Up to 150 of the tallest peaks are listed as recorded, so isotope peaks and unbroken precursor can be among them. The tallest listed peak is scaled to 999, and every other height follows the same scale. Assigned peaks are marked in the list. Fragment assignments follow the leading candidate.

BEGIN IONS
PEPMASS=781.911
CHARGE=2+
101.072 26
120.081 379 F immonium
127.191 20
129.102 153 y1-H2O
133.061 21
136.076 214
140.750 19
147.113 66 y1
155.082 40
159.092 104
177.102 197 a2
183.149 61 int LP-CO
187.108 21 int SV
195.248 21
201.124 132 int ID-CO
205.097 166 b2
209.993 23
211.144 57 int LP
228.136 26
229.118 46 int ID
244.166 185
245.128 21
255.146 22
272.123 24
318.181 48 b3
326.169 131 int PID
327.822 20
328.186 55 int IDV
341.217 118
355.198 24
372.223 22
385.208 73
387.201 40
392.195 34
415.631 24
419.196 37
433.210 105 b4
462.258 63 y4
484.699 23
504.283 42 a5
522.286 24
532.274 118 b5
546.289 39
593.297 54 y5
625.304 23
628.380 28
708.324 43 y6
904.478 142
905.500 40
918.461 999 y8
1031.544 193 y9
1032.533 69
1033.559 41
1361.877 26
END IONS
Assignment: GFIDVLPIDMSVEK (confident)
Modifications: none | Calculated monoisotopic mass: 1561.8062 Da | Matched intensity: 66% | From protein: Elongation factor G, mitochondrial (Tb10.70.2190, Q38BA0) | Residues: 546-559 | Measured neutral mass: 1561.807 Da

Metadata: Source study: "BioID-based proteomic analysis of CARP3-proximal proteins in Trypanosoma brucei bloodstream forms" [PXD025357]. The sample was prepared from Trypanosoma brucei. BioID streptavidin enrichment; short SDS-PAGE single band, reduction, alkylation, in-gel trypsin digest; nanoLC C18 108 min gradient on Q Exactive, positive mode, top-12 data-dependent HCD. Conditions of this sample: material: cells; time: bloodstream form. Digested with trypsin. Spectra were acquired on Q Exactive. Fragments with a clear isotope pattern were recalculated as singly charged ions.